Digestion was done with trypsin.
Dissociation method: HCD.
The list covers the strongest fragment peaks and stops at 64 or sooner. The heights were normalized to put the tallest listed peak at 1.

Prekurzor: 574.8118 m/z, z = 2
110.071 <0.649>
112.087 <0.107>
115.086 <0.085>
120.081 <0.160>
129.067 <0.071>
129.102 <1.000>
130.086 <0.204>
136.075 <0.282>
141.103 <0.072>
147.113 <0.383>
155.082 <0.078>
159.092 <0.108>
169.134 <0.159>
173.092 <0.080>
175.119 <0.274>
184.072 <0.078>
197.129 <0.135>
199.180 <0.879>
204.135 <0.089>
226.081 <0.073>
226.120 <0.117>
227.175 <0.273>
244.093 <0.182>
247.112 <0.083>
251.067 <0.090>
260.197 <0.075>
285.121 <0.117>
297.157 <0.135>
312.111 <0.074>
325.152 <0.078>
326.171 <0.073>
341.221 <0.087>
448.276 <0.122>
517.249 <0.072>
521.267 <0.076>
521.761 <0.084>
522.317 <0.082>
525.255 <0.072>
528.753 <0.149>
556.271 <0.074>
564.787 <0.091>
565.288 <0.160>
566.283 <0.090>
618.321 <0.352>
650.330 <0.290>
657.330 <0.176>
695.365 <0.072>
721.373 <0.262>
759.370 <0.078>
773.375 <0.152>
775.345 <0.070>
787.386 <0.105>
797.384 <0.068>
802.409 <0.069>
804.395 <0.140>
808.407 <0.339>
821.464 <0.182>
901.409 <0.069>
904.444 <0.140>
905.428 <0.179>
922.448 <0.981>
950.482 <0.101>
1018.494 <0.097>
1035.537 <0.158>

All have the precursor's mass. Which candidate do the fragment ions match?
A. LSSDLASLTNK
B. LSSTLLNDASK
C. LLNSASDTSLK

Selected: C, LLNSASDTSLK.

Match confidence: 0.99
Fragment ions: 129.102 y1-18, 130.086 y1-17, 147.113 y1, 199.180 a2, 227.175 b2, 260.197 y2, 341.221 b3, 448.276 y4, 650.330 y6, 721.373 y7, 808.407 y8, 904.444 y9-18, 905.428 y9-17, 922.448 y9, 1018.494 y10-17, 1035.537 y10